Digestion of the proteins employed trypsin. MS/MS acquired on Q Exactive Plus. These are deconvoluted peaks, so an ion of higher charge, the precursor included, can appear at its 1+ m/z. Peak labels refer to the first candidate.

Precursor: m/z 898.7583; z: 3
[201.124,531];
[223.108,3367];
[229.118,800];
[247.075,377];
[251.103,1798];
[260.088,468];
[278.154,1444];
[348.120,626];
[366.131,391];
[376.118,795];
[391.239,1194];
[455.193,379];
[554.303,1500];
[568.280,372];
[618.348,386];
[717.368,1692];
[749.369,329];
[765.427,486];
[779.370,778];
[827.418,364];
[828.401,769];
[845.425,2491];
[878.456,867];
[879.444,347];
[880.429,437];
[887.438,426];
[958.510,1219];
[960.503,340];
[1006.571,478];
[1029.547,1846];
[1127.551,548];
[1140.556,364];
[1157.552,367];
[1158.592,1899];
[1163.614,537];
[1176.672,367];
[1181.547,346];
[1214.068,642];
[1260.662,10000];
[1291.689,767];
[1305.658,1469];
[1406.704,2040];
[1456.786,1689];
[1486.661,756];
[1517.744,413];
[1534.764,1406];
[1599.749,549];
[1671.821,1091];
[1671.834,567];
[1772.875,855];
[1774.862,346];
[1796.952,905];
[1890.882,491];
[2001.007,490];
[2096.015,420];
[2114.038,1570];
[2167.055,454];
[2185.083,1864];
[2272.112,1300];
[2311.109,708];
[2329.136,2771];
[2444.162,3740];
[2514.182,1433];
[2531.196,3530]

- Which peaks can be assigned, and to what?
  278.154: y2 +MK
391.239: y3 +L
554.303: y4 +Y
717.368: y5 +Y
845.425: y6 +Q
958.510: y7 +I
1029.547: y8 +A
1158.592: y9 +E
1305.658: y10 +F
1406.704: y11 +T
1534.764: y12 +Q
1671.821: y13 +H
1772.875: y14 +T
2114.038: y17 +NNL
2185.083: y18 +A
2272.112: y19 +S
2329.136: y20 +G
2444.162: y21 +D
2531.196: y22 +S
251.103: b2 +YS
366.131: b3 +D
828.401: y6-NH3
1517.744: y12-NH3
827.418: y13-H2O^2
2167.055: y18-H2O
1127.551: y19-H2O^2
2311.109: y20-H2O
1214.068: y21-NH3^2
2514.182: y22-NH3
348.120: b3-H2O
223.108: a2
260.088: SDG internal
455.193: QYY internal
568.280: IQYY internal

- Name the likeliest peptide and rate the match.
  1. YSDGSANNLTHQTFEAIQYYLMK (99%)

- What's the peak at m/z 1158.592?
  For m/z 1158.592, the assignment is y9: the last 9 residues (EAIQYYLMK), charge 1+.